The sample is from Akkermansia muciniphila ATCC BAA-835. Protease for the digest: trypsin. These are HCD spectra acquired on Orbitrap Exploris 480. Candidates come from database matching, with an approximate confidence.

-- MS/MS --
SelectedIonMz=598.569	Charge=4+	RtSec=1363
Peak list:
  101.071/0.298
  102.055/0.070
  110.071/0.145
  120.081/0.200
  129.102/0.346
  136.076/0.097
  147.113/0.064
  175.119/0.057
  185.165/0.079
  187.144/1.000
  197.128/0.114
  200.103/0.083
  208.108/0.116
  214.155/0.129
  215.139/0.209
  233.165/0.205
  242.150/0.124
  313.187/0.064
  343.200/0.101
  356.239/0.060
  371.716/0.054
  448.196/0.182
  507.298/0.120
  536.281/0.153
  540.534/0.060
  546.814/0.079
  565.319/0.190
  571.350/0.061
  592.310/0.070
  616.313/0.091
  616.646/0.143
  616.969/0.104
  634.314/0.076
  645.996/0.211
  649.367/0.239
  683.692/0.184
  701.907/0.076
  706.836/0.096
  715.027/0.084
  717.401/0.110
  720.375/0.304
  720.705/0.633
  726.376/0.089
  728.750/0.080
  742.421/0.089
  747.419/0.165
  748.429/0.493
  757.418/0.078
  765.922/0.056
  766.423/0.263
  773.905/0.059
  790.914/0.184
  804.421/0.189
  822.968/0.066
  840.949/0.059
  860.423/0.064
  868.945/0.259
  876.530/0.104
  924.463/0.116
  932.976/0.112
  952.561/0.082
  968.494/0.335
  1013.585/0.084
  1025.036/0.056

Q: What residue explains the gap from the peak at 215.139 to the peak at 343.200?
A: Observed difference: 128.061. Matching residue: glutamine (Q). Residue mass: 128.059.

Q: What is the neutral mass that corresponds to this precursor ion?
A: Take the m/z, subtract 1.00728, multiply what remains by 4, and you get 2390.247 Da.

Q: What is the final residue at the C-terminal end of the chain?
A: Arginine (R).

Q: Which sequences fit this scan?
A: TLQLAQEC[Propionamide]YEKHKVLTYPR
Chance of being right: 90%

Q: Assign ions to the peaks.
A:
* 101.071 = imm. Q
* 102.055 = imm. E
* 110.071 = imm. H
* 136.076 = imm. Y
* 175.119 = y1
* 187.144 = a2
* 197.128 = b2-18
* 200.103 = int(AQ)
* 214.155 = int(LQ-28)
* 215.139 = b2
* 242.150 = int(LQ)
* 313.187 = int(QLA)
* 343.200 = b3
* 507.298 = y8^2
* 536.281 = y4
* 571.350 = y9^2
* 645.996 = y15^3
* 649.367 = y5
* 683.692 = y16^3
* 717.401 = y11^2
* 726.376 = y17^3
* 748.429 = y6
* 804.421 = y12^2
* 860.423 = y13-17^2
* 868.945 = y13^2
* 876.530 = y7
* 924.463 = y14-17^2
* 932.976 = y14^2
* 968.494 = y15^2
* 1013.585 = y8
* 1025.036 = y16^2

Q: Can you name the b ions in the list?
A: b2 and b3.